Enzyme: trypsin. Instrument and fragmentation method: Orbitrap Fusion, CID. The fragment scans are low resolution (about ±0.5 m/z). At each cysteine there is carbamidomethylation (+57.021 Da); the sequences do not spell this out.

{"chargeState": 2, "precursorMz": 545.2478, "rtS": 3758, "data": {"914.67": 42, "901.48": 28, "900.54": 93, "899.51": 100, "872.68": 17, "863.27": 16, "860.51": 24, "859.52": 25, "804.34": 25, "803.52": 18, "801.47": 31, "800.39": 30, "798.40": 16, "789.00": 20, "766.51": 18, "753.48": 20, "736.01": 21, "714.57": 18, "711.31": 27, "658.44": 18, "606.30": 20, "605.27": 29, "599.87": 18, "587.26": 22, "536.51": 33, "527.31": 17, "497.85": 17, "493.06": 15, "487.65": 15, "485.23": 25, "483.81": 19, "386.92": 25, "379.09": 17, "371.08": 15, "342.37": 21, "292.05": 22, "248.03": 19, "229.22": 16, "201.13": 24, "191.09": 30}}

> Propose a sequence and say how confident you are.
LQENPESCL
Reliability: 95%

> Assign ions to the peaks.
| m/z | ion |
|---|---|
| 292.05 | y2 |
| 371.08 | b3 |
| 379.09 | y3 |
| 485.23 | b4 |
| 536.51 | precursor-H2O 2+ |
| 587.26 | y5-H2O |
| 605.27 | y5 |
| 711.31 | b6 |
| 798.40 | b7 |

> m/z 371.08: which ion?
The annotation at m/z 371.08 is b3, which stands for the first 3 residues (LQE), charge 1+.

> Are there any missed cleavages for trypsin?
Missed cleavages: none.

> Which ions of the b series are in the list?
b3, b4, b6 and b7.

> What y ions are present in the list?
y2, y3 and y5.